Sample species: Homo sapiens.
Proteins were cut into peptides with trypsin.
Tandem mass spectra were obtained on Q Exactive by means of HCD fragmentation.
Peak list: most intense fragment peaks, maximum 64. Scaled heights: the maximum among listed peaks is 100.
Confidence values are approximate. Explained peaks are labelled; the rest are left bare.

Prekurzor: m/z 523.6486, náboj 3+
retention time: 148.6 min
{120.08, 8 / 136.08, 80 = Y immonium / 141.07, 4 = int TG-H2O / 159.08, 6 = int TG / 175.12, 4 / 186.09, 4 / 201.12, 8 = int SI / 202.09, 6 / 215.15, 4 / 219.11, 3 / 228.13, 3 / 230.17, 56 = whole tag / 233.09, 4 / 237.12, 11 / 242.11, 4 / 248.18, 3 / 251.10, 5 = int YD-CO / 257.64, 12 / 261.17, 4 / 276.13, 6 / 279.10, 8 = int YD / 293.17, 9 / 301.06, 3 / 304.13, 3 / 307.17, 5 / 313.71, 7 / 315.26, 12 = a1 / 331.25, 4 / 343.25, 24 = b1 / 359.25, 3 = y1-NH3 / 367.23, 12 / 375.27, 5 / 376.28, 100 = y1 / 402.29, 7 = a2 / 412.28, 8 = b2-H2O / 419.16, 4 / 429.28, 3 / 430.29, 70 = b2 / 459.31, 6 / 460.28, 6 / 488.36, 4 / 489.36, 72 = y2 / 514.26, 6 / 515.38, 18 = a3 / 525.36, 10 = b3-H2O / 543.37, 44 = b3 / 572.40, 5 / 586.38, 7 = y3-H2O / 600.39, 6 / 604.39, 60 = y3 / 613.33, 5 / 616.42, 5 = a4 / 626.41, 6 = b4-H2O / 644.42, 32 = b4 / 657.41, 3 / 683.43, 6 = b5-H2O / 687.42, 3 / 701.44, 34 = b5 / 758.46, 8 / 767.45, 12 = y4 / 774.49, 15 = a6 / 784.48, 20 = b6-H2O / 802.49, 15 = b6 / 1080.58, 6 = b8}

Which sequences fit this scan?
[+229.1629]-LSITGTYDLK[+229.1629]
Match probability: 99%

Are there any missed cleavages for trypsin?
Missed cleavages: none.